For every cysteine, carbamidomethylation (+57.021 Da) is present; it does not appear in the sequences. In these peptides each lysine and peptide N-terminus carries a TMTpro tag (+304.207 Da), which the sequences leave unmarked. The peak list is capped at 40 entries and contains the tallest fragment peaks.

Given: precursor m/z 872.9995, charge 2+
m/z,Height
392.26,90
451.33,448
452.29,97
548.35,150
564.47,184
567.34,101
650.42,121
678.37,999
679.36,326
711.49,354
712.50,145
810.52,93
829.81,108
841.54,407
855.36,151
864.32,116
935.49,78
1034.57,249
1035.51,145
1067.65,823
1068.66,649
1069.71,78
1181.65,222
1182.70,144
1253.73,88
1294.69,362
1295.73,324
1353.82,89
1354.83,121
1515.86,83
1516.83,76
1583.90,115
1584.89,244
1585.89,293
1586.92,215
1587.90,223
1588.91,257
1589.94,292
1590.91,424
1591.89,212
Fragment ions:
- b_1, 392.26
- y_1, 451.33
- y_1 M+1, 452.29
- y_2, 564.47
- a_4, 650.42
- b_4, 678.37
- b_4 M+1, 679.36
- y_3, 711.49
- y_3 M+1, 712.50
- y_4, 810.52
- precursor-H2O(2+), 864.32
- b_6, 935.49
- b_7, 1034.57
- b_7 M+1, 1035.51
- y_6, 1067.65
- y_6 M+1, 1068.66
- b_8, 1181.65
- b_8 M+1, 1182.70
- b_9, 1294.69
- b_9 M+1, 1295.73
- y_9, 1353.82
Peptide: STGQPCVFIK (0.99)
Modified residues: only the fixed ones
Theoretical neutral mass: 1743.9839 Da
Precursor mass error: +0.3 ppm
Backbone bonds with an ion: 6 of 9
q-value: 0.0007
From protein: Sodium/potassium-transporting ATPase subunit beta-2 (ATP1B2, P14415)
Residues: 172-181
Precursor neutral mass: 1743.984 Da
Stretches of unproven order: T2-Q4, P5-C6

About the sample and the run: The sample derives from Homo sapiens. Enzyme used for proteolysis: trypsin. Mass spectrometer Orbitrap Eclipse, fragmentation CID. The fragment scans are low resolution (about ±0.5 m/z).